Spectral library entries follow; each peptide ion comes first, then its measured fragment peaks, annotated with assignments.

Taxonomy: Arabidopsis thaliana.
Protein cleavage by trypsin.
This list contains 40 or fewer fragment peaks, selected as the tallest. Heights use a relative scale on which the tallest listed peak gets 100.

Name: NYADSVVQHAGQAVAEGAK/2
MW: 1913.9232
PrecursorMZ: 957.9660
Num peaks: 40
147.112 7 y1
175.118 6
186.087 7 internal-GQ
228.134 4 internal-VQ
250.118 15 a2
275.170 12 y3
278.113 15 b2
349.148 8 b3
404.212 8 y4
440.213 6
473.269 39
475.250 11 y5
552.307 4
581.806 30
630.335 16
632.264 11 b6-H2O
645.349 4 y7
674.344 4 y14-NH3 2+
678.859 99
726.385 11 y15 2+
749.345 3 b7
758.397 14
786.357 19
787.486 6
819.413 4 y17 2+
830.436 17 y9
901.463 24 y10
949.450 18 precursor-NH3 2+
973.515 4
1026.482 7
1038.534 42 y11
1065.552 11
1085.500 8 b10
1149.561 12 y12-NH3
1166.572 20 y12
1259.649 25
1265.651 24 y13
1328.700 100
1341.605 6 b13
1566.787 10 y16
Estimated confidence: 0.99

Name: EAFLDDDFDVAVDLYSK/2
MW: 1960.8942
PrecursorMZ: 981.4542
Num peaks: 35
143.081 8
159.092 10
173.092 16 a2
175.118 13
185.129 12
187.144 10
201.087 48 b2
201.124 10
204.846 9
210.639 10
213.157 10
215.141 9
233.164 28 internal-FL-CO
234.144 14 y2
259.328 12
261.159 13 internal-FL
263.339 10
327.130 13
332.197 12 internal-AFL
348.156 57 b3
357.145 13
361.155 28
376.190 24 internal-FLD
397.208 25 y3
493.155 21 internal-DDDF
503.761 27
510.296 32 y4
625.323 38 y5
773.442 44
795.426 64 y7
880.410 25
1150.568 24
1156.588 30 y10
1386.636 27 y12
1501.666 100 y13
Estimated confidence: 0.99

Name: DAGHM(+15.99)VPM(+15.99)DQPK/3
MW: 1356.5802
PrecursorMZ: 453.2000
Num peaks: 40
141.066 12
147.113 12 y1
153.845 7
159.076 71 a2
178.062 14
181.097 11
187.072 28 b2
190.052 22
195.088 36 internal-GH
205.935 9
244.163 43 y2
264.595 18 b5 2+
268.135 21
279.727 10
288.140 11
300.133 56
310.984 11
334.173 20 y6-CH4SO 2+
342.123 26 internal-GHM(+15.99)
353.159 12 a4
355.198 19 y3-NH3
366.172 76 y6 2+
381.152 34 b4
413.201 24
480.979 13
487.254 31 y4
488.179 35 internal-PM(+15.99)DQ
525.763 15
528.187 38 b5
554.771 18
563.260 15 b6-CH4SO
570.292 19 y5-CH4SO
589.787 16
627.257 42 b6
634.287 28 y5
667.340 71 y6-CH4SO
731.340 100 y6
859.052 16
913.437 20
1120.203 15
Estimated confidence: 0.99

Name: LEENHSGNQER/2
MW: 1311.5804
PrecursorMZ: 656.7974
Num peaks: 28
149.368 3
153.251 3
175.119 11 y1
178.133 4
215.139 31 a2
232.890 5
243.135 27 b2
372.177 5 b3
392.112 5
414.193 12 y7 2+
423.268 5
490.997 6
526.727 9 y9-H2O 2+
535.737 9 y9 2+
591.251 9 y10-H2O 2+
595.281 27
603.282 45 y5
622.258 7
648.287 43 precursor-NH3 2+
690.318 100 y6
710.309 8 b6
750.319 7
802.372 7
827.377 39 y7
941.422 27 y8
1070.458 22 y9
1083.201 7
1240.161 10
Estimated confidence: 0.99